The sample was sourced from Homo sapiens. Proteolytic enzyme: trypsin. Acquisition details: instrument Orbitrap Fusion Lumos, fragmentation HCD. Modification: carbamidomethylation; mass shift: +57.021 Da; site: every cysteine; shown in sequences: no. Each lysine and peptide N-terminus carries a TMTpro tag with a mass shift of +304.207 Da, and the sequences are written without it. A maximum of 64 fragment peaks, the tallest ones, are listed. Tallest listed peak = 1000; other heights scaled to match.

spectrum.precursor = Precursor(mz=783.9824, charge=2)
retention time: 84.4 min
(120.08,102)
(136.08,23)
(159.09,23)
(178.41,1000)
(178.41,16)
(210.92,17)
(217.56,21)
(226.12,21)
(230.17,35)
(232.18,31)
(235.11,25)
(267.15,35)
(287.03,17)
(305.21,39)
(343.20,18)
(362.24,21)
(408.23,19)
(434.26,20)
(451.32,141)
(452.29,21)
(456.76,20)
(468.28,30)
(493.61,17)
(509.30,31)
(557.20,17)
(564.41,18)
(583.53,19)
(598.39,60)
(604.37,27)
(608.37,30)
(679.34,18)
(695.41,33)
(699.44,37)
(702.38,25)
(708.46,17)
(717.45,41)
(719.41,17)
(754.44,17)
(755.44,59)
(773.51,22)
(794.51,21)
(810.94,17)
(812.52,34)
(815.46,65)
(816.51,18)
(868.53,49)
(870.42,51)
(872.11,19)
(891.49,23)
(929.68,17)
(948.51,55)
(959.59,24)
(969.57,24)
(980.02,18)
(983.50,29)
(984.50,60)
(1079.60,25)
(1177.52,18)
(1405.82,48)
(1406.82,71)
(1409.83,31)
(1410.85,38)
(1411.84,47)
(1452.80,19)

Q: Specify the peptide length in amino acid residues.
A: 8 residues long.

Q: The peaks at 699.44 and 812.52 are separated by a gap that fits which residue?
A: The difference is 113.08, which corresponds to leucine or isoleucine (L/I), residue mass 113.08.

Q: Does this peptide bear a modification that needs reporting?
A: Negative.

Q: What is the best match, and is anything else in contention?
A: GFVFITFK
Reliability: very strong, 99%

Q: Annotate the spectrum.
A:
ion	m/z
y1	451.32
y2	598.39
y3	699.44
y4	812.52
y5	959.59
b1	362.24
b2	509.30
b3	608.37
b4	755.44
b5	868.53
b6	969.57
y4-H2O	794.51
imm. F	120.08
cleaved tag	305.21

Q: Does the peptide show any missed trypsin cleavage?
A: No, none.

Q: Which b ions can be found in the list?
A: b1, b2, b3, b4, b5 and b6.